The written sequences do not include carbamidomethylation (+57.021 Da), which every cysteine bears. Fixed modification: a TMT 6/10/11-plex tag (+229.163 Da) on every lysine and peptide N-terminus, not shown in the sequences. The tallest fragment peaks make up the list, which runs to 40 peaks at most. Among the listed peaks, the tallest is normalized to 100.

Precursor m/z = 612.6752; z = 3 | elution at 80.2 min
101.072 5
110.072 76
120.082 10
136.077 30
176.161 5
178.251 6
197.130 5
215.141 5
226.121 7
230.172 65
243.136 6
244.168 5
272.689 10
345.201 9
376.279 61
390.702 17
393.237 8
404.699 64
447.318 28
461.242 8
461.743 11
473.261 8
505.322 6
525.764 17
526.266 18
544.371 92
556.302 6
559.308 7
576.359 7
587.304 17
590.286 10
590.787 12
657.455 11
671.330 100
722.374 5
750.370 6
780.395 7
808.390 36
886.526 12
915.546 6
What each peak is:
ion	m/z
y1	376.279
y2	447.318
y3	544.371
y3++	272.689
y4	657.455
y6	915.546
b1	393.237
b2	556.302
b3	671.330
b4	808.390
b4++	404.699
b5++	461.242
b6++	525.764
b7++	590.286
a4	780.395
internal-LQ(+0.98)-CO	215.141
internal-LQ(+0.98)	243.136
immonium H	110.072
immonium Y	136.077
intact tag	230.172
b6++ 13C	526.266
b7++ 13C	590.787
Candidate: YYDHLQ(+0.98)ELPAK - secure
Molecular formula: C80[13C]8H132N16[15N]2O24 | Theoretical neutral mass: 1834.9871 Da | Matched intensity: 82% | From protein: Uroporphyrinogen decarboxylase (URO-D) domain-containing protein (Dhaf_0721, B8FVZ9) | Measured neutral mass: 1835.004 Da | Order not shown by the fragments: none

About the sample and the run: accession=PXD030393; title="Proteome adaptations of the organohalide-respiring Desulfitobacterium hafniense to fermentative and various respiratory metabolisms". The origin of the sample is Desulfitobacterium hafniense DCB-2. Sample details: strain: DCB-2; material: cells; extract: OFF-Gel peptide fraction; fraction: 05. The digesting enzyme was trypsin. Mass spectrometer Orbitrap Fusion Lumos, fragmentation HCD.